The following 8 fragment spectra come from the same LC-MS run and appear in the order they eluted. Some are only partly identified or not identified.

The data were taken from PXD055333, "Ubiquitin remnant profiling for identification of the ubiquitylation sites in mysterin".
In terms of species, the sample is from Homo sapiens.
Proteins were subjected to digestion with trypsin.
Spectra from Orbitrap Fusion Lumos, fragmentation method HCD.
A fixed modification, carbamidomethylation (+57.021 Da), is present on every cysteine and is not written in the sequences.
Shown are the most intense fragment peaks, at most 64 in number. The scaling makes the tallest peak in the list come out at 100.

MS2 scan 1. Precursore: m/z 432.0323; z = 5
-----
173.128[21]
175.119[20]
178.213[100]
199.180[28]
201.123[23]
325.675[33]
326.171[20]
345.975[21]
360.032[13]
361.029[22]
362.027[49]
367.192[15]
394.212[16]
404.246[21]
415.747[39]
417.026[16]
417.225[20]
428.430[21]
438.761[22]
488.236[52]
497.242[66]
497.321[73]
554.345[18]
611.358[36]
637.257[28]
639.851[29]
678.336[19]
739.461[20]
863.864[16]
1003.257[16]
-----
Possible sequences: {"AERPSHTVDISSHK(+114.04)PPKR": "75%", "AERPSHTVDISSHKPPK(+114.04)R": "15%"}
Assigned peaks, taking the likeliest candidate:
175.119: y1
428.430: prec-H2O⁵⁺
438.761: y6²⁺
488.236: b9-H2O²⁺
497.242: b9²⁺
497.321: y4
639.851: y10²⁺
678.336: b6
739.461: y5

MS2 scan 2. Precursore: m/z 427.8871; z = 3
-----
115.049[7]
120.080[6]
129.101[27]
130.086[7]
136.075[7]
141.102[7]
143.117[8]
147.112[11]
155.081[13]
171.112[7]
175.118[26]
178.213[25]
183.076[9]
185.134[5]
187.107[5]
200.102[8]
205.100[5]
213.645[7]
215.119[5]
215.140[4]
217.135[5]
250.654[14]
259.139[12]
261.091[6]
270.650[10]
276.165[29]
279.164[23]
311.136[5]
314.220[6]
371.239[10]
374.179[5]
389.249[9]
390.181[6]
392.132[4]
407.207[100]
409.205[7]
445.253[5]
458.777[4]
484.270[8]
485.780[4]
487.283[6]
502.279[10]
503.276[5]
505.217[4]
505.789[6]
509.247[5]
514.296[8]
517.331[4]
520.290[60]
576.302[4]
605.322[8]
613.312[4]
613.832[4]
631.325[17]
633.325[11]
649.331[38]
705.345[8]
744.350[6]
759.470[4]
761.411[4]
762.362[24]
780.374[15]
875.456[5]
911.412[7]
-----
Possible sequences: {"KK(+114.04)MMEIMTR": "90%", "K(+114.04)KMMEIMTR": "5%"}
PTMs: a diglycine remnant of ubiquitin on K2
Assigned peaks, taking the likeliest candidate:
175.118: y1
259.139: y2-NH3
261.091: ME internal
276.165: y2
371.239: b2
390.181: y3-NH3
392.132: MME internal
407.207: y3
484.270: b3-H2O
502.279: b3
505.217: MMEI internal
520.290: y4
605.322: a4
631.325: y5-H2O
633.325: b4
649.331: y5
744.350: b5-H2O
762.362: b5
780.374: y6
911.412: y7

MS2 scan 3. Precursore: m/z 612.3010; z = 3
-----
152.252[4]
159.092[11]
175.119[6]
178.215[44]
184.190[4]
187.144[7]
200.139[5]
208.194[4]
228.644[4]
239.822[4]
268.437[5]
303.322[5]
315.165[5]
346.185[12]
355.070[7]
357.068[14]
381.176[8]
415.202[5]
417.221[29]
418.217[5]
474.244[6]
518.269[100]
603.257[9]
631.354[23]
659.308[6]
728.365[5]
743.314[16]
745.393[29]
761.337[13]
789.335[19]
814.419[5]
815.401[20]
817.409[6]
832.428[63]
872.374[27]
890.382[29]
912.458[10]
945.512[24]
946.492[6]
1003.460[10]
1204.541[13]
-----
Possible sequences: {"K(+114.04)EACWTISNITAGNR": "99%"}
PTMs: a diglycine remnant of ubiquitin on K1
Assigned peaks:
159.092: imm. W
175.119: y1
315.165: ISN internal
346.185: y3
417.221: y4
518.269: y5
603.257: b4
631.354: y6
728.365: y7-NH3
745.393: y7
761.337: a5
789.335: b5
814.419: y8-H2O
815.401: y8-NH3
832.428: y8
872.374: b6-H2O
890.382: b6
945.512: y9
1003.460: b7
1204.541: b9

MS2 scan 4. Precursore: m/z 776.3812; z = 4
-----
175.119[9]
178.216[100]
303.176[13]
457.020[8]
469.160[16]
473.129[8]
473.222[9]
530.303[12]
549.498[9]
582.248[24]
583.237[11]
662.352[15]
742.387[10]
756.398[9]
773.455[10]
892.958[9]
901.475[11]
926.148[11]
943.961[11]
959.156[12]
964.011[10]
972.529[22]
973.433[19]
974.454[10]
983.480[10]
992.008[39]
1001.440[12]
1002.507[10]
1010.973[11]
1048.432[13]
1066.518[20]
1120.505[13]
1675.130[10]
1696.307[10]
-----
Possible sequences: {"NCGHIPFFFPTQGHDYVLAEK(+114.04)QVQR": "90%"}
PTMs: a diglycine remnant of ubiquitin on K21
Assigned peaks:
175.119: y1
303.176: y2
469.160: b4
530.303: y4
582.248: b5
892.958: y14²⁺
901.475: y6
972.529: y7
973.433: b8
983.480: y16-NH3²⁺
992.008: y16²⁺
1120.505: b9

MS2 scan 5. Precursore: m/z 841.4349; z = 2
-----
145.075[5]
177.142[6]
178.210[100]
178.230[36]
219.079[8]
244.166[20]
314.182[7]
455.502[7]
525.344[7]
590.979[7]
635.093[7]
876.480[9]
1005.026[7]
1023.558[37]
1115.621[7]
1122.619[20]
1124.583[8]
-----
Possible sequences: {"DMAK(+114.04)VFVEYIQPK": "90%"}
PTMs: a diglycine remnant of ubiquitin on K4
Assigned peaks:
219.079: a2
244.166: y2
876.480: y7
1023.558: y8
1122.619: y9

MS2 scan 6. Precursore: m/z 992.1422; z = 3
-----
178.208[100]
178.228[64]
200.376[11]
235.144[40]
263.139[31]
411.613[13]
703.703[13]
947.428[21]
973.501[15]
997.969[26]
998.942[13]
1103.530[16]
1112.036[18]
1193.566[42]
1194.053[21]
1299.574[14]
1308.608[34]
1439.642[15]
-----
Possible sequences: {"YVVDLYLNTPDK(+114.04)MGYDTPLHFACK": "90%"}
PTMs: a diglycine remnant of ubiquitin on K12
Assigned peaks:
235.144: a2
263.139: b2
947.428: y15²⁺
973.501: y8
997.969: y16²⁺
1308.608: y11
1439.642: y12

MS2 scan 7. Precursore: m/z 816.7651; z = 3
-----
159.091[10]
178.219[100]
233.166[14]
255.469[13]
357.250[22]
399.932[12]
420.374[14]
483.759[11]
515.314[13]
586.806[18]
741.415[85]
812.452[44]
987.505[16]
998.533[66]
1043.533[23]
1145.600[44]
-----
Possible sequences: {"ESKK(+114.04)EDLVFIFWAPESAPLK": "45%", "ESK(+114.04)KEDLVFIFWAPESAPLK": "45%"}
Assigned peaks, taking the likeliest candidate:
159.091: imm. W
357.250: y3
586.806: b9-H2O²⁺
741.415: y7
812.452: y8
998.533: y9
1043.533: b8
1145.600: y10

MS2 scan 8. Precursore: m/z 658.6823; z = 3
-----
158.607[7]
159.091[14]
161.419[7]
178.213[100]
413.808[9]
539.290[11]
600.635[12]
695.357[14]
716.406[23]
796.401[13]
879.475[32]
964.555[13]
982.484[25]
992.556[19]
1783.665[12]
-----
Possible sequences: {"RPVYSLYIWTFGVNMK": "90%"}
PTMs: none
Assigned peaks:
159.091: imm. W
539.290: y9-H2O²⁺
695.357: y6
716.406: b6
796.401: y7
879.475: b7
982.484: y8
992.556: b8